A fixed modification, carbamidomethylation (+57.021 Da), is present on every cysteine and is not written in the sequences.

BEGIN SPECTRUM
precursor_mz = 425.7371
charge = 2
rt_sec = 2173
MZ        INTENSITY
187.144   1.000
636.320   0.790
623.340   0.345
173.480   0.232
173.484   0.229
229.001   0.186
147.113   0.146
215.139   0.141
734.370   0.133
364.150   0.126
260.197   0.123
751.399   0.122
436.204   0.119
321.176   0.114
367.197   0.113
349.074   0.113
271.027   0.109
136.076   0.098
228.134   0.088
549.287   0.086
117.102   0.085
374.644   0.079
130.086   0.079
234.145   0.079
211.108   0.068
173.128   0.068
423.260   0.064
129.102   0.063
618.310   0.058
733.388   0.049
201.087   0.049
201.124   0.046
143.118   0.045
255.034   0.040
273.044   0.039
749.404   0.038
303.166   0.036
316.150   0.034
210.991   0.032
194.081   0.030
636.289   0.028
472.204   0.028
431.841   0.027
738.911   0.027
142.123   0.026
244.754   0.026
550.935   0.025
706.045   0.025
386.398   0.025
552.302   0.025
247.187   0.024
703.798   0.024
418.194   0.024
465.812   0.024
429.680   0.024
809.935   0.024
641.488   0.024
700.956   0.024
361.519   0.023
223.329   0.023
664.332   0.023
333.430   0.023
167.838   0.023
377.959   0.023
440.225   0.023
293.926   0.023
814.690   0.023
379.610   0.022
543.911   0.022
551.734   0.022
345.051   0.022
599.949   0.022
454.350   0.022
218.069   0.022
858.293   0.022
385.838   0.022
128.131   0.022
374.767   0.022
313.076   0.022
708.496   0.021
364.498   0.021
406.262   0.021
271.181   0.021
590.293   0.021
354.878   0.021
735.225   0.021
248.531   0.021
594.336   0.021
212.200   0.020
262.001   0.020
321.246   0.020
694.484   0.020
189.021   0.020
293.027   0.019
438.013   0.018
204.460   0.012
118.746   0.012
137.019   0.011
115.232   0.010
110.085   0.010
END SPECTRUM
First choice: VQAEYLK - firm
Mods: none
Chemical formula: C39H63N9O12
Precursor error: +0.0 ppm
Matched intensity: 25%
Protein's organism: Chlamydomonas reinhardtii
Interpreted peaks:
147.113,y1
260.197,y2
423.260,y3
552.302,y4
623.340,y5
751.399,y6
228.134,b2
129.102,y1-H2O
130.086,y1-NH3
303.166,y5-H2O++
733.388,y6-H2O
734.370,y6-NH3
367.197,y6-H2O++
211.108,b2-NH3
364.150,internal AEY
136.076,immonium Y
Apparently also in the isolation window: TLSLDSSK (2+), giving b2 215.139, y2 234.145, y3 321.176, y4 436.204, y5 549.287, y6 636.320, y7 749.404

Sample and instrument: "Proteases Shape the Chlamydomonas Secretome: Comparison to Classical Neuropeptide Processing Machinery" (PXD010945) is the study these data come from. organism=Chlamydomonas reinhardtii. The sample: material: soluble secretome of mating gametes; extract: SDS-PAGE gel slice, tryptic digest. enzyme=trypsin. The instrument was Orbitrap Fusion, and the fragmentation method was HCD.